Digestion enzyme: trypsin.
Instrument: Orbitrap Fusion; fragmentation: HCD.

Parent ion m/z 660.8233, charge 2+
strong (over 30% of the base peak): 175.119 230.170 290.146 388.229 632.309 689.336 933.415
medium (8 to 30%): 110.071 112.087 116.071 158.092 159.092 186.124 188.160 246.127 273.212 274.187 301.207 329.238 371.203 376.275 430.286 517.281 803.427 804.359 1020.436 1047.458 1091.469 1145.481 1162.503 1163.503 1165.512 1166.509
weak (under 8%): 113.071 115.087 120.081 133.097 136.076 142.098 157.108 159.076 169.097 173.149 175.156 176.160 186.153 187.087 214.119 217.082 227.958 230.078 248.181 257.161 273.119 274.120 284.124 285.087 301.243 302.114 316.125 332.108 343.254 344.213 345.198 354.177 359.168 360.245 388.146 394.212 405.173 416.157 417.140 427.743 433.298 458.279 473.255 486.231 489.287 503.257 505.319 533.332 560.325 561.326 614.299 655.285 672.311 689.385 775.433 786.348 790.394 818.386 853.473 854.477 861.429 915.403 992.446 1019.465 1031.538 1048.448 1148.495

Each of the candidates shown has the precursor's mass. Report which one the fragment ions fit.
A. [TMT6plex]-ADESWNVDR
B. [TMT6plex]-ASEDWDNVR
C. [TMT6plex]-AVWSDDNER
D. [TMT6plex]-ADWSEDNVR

Answer: B
The matched b and y ions number 8 for A, 13 for B, 3 for C and 11 for D.

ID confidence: secure, 99%
Interpreted peaks:
112.087,imm. R-NH3
157.108,y1-H2O
158.092,y1-NH3
159.092,imm. W
175.119,y1
186.124,internal NV-CO
214.119,internal NV
217.082,internal SE
230.078,internal DN
230.170,intact tag
257.161,y2-NH3
273.212,a1
274.120,internal DW-CO
274.187,y2
301.207,b1
302.114,internal DW
332.108,internal SED
360.245,a2
371.203,y3-NH3
388.229,y3
416.157,internal WDN
417.140,internal DWD
486.231,y4-NH3
489.287,a3
503.257,y4
517.281,b3
614.299,b4-H2O
632.309,b4
672.311,y5-NH3
689.336,y5
786.348,y6-H2O
790.394,a5
804.359,y6
818.386,b5
915.403,b6-H2O
933.415,b6
1019.465,a7
1020.436,y8
1047.458,b7